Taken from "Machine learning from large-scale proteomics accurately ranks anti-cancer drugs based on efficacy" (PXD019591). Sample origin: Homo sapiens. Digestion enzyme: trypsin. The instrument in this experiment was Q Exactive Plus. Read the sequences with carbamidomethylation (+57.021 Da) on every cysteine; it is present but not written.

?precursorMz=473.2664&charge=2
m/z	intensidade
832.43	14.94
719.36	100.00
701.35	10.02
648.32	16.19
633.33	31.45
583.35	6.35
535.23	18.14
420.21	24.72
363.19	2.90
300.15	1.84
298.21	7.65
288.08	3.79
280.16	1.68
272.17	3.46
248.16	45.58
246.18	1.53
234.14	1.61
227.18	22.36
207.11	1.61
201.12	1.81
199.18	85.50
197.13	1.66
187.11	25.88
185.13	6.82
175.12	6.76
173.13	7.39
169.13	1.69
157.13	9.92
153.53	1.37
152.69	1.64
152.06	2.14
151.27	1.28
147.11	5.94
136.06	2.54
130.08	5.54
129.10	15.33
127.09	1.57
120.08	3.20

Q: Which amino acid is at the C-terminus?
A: Lysine [K].

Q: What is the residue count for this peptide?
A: It contains 9 residues.

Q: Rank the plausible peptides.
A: IIALDGDTK
Confidence: 99%

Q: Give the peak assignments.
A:
y7: 719.36
a2: 199.18
y2: 248.16
y4: 420.21
b2: 227.18
y5: 535.23
y6: 648.32
y1-18: 129.10
y8: 832.43
y7-18: 701.35
int(IA-28): 157.13
b3: 298.21
int(IA): 185.13
b6: 583.35
y1: 147.11
y1-17: 130.08
int(DGD): 288.08
y3: 363.19
int(ALD): 300.15

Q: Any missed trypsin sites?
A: The peptide contains none.

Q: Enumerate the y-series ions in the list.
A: y1, y2, y3, y4, y5, y6, y7 and y8.

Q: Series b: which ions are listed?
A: b2, b3 and b6.

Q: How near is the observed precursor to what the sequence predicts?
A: Compared with the calculated m/z (473.2662), the error amounts to +0.4 ppm.